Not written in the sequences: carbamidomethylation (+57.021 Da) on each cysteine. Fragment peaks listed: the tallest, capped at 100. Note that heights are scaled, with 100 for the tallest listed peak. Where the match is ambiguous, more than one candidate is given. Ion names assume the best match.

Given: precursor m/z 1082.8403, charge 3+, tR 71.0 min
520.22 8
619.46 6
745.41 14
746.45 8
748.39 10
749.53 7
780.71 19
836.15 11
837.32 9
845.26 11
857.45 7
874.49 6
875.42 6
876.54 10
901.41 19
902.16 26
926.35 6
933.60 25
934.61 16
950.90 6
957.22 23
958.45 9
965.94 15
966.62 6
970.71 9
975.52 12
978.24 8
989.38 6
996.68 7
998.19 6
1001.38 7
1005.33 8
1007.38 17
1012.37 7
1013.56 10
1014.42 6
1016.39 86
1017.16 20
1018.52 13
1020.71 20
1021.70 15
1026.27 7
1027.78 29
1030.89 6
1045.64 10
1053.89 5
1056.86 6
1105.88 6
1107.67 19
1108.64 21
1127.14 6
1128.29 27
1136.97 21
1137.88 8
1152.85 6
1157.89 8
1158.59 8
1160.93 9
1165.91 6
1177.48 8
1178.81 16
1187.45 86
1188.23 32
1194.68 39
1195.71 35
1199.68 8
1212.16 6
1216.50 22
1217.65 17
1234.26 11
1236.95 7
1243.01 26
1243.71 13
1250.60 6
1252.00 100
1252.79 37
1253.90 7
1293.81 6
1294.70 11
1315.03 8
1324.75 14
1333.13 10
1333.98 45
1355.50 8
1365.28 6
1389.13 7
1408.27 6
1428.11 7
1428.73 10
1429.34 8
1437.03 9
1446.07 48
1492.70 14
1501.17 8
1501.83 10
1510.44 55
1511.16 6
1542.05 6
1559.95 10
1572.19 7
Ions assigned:
  520.22 y5
  619.46 y6 +V
  748.39 y7 +E
  876.54 y8 +Q
  933.60 y9 +G
  1020.71 y10 +S
  1107.67 y11 +S
  1194.68 y12 +S
  1293.81 y13 +V
  1559.95 y15 +HE
  780.71 y15++
  845.26 y16++ +E
  901.41 y17++ +I
  965.94 y18++ +Q
  1016.39 y19++ +T
  1136.97 y21++ +QI
  1187.45 y22++ +T
  1252.00 y23++ +E
  1333.13 y24++ +Y
  745.41 b6
  874.49 b7 +E
  975.52 b8 +T
  1216.50 b10 +QI
  1157.89 b20++
  1315.03 b23++ +GQE
  857.45 b7-NH3
  1199.68 b10-NH3
  746.45 b6 13C
  934.61 y9 13C
  1021.70 y10 13C
  1195.71 y12 13C
  1217.65 b10 13C
Likeliest peptide: D(-h2o)IENQYETQITQIEHEVSSSGQEVQSSAK, 45%; or DIE(-h2o)NQYETQITQIEHEVSSSGQEVQSSAK, 35%; or another sequence or form, 20%
Same sequence; the site is what is uncertain.

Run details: Species in the dataset: Mus musculus and Rattus norvegicus. Sample conditions: material: brain membrane fraction; genotype: HA-CBLN1 knock-in; treatment: affinity purification with anti-HA-CBLN1; method: Orbitrap Elite, CID top10. Enzyme: trypsin. Expect fragment mass errors of up to 0.5 m/z.